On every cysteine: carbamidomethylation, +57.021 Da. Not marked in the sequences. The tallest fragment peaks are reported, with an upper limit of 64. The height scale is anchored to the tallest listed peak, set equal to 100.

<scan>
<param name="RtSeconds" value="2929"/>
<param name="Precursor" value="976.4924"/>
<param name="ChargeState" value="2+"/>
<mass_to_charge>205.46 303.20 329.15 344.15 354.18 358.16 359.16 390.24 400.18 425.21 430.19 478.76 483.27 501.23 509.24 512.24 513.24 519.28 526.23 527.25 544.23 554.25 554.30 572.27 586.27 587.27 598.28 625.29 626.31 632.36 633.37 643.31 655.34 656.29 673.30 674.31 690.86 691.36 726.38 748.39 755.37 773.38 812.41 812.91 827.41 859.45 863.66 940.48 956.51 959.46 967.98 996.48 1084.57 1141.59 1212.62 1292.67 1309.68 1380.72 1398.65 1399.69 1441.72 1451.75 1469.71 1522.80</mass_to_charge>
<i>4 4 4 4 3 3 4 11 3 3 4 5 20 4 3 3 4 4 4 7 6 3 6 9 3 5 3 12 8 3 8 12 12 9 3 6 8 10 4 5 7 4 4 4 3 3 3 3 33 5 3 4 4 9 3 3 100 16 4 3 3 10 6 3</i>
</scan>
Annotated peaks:
m/z 329.15: b4+
m/z 354.18: PAGGA internal
m/z 483.27: y5+
m/z 501.23: b6+
m/z 554.25: b7-H2O+
m/z 554.30: y6+
m/z 572.27: b7+
m/z 625.29: b8-H2O+
m/z 643.31: b8+
m/z 655.34: y15++
m/z 690.86: y16++
m/z 691.36: y7+
m/z 726.38: y17++
m/z 812.41: b20++
m/z 812.91: b20++ M+1
m/z 859.45: y9+
m/z 956.51: y10+
m/z 967.98: p-NH3++
m/z 996.48: b13+
m/z 1084.57: y12+
m/z 1141.59: y13+
m/z 1212.62: y14+
m/z 1309.68: y15+
m/z 1380.72: y16+
m/z 1441.72: a18+
m/z 1451.75: y17+
m/z 1469.71: b18+
m/z 1522.80: y18+
Rank 1: GGVDTAAAPAGGAPPAHAPGPGR (confident)
Taxon: Homo sapiens

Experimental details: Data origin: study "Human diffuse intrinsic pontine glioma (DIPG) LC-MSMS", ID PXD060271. The specimen is from Homo sapiens. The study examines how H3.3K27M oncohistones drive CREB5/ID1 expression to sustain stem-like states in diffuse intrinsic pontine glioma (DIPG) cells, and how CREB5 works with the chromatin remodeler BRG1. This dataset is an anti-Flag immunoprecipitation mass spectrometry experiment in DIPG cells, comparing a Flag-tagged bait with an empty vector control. Proteolysis: trypsin. The mass spectrometer used was Q Exactive HF, with HCD as the fragmentation method.